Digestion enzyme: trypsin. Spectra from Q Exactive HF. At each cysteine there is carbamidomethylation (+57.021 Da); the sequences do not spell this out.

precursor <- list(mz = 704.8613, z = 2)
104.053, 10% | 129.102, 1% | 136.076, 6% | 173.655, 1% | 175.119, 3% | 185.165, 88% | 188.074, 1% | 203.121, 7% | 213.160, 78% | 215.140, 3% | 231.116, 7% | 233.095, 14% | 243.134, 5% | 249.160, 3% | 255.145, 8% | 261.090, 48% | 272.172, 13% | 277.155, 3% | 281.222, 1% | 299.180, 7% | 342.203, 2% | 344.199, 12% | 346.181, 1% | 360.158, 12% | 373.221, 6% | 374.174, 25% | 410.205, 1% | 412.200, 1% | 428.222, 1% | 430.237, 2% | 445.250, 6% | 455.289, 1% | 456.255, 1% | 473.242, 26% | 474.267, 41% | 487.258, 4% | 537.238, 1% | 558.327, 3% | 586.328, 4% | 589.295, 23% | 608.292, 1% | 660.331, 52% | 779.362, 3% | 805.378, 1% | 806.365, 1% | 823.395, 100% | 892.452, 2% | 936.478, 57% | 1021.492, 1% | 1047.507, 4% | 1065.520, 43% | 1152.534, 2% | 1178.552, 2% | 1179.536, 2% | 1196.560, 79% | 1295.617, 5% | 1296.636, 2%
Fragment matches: 175.12 -> y1, 272.17 -> y2, 373.22 -> y3, 474.27 -> y4, 589.30 -> y5, 660.33 -> y6, 823.40 -> y7, 412.20 -> y7^2, 936.48 -> y8, 1065.52 -> y9, 1196.56 -> y10, 213.16 -> b2, 344.20 -> b3, 473.24 -> b4, 586.33 -> b5, 255.15 -> y2-NH3, 456.26 -> y4-H2O, 805.38 -> y7-H2O, 806.37 -> y7-NH3, 1047.51 -> y9-H2O, 1178.55 -> y10-H2O, 1179.54 -> y10-NH3, 185.17 -> a2, 445.25 -> a4, 558.33 -> a5, 203.12 -> int(VM-CO), 215.14 -> int(EL-CO), 231.12 -> int(VM), 233.10 -> int(ME-CO), 243.13 -> int(EL), 249.16 -> int(LY-CO), 261.09 -> int(ME), 277.16 -> int(LY), 360.16 -> int(VME), 374.17 -> int(MEL), 537.24 -> int(MELY), 104.05 -> immonium M, 136.08 -> immonium Y
Putative peptide: IVMELYADTTPR
Est. probability: 99%
PTMs: none | Precursor error: +0.9 ppm | Intensity explained: 95% | Bond coverage: 10 of 11 | Stretches of unproven order: I1-V2